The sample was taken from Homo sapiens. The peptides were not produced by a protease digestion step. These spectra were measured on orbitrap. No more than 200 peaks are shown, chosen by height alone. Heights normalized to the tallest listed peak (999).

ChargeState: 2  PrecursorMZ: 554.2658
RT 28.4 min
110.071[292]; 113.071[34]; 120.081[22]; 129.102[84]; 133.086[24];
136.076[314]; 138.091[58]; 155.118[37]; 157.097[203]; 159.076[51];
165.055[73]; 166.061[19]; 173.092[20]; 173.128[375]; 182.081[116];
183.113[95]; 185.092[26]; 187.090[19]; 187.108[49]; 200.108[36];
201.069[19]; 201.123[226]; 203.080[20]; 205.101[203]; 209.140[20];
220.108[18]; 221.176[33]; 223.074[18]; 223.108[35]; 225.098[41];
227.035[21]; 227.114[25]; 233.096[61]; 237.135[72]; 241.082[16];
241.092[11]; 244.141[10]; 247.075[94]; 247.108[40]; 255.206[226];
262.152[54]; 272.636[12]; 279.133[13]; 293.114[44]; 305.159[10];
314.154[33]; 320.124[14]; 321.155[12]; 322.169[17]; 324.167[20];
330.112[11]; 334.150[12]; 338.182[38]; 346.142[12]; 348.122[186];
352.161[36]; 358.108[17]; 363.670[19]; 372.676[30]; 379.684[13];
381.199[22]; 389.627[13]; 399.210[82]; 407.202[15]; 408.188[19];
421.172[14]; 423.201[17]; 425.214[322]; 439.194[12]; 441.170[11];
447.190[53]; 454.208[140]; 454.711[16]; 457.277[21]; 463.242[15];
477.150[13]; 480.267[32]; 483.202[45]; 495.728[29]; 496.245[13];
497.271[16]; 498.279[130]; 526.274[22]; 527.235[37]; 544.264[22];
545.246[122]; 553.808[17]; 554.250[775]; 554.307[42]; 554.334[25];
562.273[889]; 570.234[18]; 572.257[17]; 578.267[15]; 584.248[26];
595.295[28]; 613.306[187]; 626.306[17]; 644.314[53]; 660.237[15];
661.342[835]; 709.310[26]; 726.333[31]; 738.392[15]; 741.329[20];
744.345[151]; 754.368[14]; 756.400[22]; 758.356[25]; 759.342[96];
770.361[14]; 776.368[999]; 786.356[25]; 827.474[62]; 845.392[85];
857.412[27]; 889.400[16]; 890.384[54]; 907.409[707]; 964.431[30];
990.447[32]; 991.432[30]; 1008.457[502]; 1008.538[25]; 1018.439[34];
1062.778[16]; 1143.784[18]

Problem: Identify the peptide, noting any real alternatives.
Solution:
1. VTMDVHSRY (confidence 0.99)

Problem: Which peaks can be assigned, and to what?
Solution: {"182.081": "y1", "338.182": "y2", "425.214": "y3", "562.273": "y4", "661.342": "y5", "776.368": "y6", "907.409": "y7", "454.208": "y7²⁺", "1008.457": "y8", "201.123": "b2", "447.190": "b4", "321.155": "y2-NH3", "407.202": "y3-H2O", "408.188": "y3-NH3", "544.264": "y4-H2O", "545.246": "y4-NH3", "272.636": "y4-H2O²⁺", "644.314": "y5-NH3", "322.169": "y5-H2O²⁺", "758.356": "y6-H2O", "759.342": "y6-NH3", "379.684": "y6-H2O²⁺", "889.400": "y7-H2O", "890.384": "y7-NH3", "990.447": "y8-H2O", "991.432": "y8-NH3", "495.728": "y8-H2O²⁺", "183.113": "b2-H2O", "314.154": "b3-H2O", "173.128": "a2", "205.101": "TM-CO internal", "209.140": "VH-CO internal", "225.098": "HS internal", "233.096": "TM internal", "237.135": "VH internal", "244.141": "SR internal", "247.075": "MD internal", "324.167": "VHS internal", "330.112": "TMD-H2O internal", "346.142": "MDV internal", "348.122": "TMD internal", "352.161": "DVH internal", "381.199": "HSR internal", "439.194": "DVHS internal", "480.267": "VHSR internal", "483.202": "MDVH internal", "110.071": "Imm-H", "136.076": "Imm-Y", "454.711": "y7²⁺ isotope"}

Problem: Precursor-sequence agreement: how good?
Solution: m/z (calc) = 554.2662; error = -0.8 ppm.

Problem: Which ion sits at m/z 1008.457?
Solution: The peak at m/z 1008.457 is the ion y8, which here means the last 8 residues (TMDVHSRY), charge 1+.

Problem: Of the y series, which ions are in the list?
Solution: y1, y2, y3, y4, y5, y6, y7 and y8.

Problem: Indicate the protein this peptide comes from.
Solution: RNA cytidine acetyltransferase (NAT10, Q9H0A0), residues 163 to 171.